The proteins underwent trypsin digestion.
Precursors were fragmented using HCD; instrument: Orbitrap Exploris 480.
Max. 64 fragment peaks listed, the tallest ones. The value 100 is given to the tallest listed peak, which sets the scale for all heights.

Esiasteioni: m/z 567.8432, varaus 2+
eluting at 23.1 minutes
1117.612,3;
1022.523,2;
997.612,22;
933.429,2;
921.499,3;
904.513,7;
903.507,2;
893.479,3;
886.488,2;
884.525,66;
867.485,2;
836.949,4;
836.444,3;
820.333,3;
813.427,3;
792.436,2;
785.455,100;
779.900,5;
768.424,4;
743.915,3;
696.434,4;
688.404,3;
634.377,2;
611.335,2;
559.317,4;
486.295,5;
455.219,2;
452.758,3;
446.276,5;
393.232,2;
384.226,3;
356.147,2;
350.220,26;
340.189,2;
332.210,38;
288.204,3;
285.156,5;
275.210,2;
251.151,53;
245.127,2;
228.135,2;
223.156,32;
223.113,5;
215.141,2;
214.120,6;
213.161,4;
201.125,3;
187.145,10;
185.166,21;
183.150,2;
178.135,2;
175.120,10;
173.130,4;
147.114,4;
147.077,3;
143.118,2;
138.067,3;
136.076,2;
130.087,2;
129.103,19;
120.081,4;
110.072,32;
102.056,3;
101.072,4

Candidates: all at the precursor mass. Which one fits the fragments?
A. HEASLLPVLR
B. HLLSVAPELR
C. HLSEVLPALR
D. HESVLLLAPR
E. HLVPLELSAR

E
Matched b and y ions: 3 for A, 5 for B, 6 for C, 3 for D and 9 for E.

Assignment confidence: 90%
Peak assignments:
mz,ion
102.056,immonium E
110.072,immonium H
173.130,int(LS-CO)
175.120,y1
185.166,int(LV-CO)
201.125,int(LS)
213.161,int(LV)
223.156,a2
251.151,b2
332.210,b3-H2O
340.189,int(PLE)
350.220,b3
384.226,y7-H2O++
393.232,y7++
446.276,y4
688.404,y6
768.424,y7-NH3
785.455,y7
884.525,y8
997.612,y9